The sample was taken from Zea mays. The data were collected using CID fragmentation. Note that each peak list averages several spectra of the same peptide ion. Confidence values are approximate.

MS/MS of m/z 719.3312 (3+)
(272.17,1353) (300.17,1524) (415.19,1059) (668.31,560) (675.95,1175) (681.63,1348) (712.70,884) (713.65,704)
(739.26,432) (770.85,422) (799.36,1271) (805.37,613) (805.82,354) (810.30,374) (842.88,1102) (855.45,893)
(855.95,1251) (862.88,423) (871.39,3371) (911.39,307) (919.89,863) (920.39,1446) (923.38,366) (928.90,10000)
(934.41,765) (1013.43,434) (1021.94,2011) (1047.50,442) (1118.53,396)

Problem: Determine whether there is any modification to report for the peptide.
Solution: No, nothing to report.

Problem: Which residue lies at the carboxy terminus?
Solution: Lysine, written K.

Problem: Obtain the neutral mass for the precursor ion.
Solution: Result 2154.972 Da; calc: (m/z − 1.00728) × 3.

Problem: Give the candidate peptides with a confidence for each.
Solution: LWDGSGGNNHAIEHYEQTK (secure)

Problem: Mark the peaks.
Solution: {"a2": 272.17, "b2": 300.17, "b3": 415.19, "y5": 668.31, "y18^3": 681.63, "p-NH3^3": 713.65, "y13^2": 770.85, "y14^2": 799.36, "y6": 805.37, "y15^2": 842.88, "y16-NH3^2": 862.88, "y16^2": 871.39, "y17-H2O^2": 919.89, "y17-NH3^2": 920.39, "y17^2": 928.90, "y7": 934.41, "y18-NH3^2": 1013.43, "y18^2": 1021.94, "y8": 1047.50, "y9": 1118.53}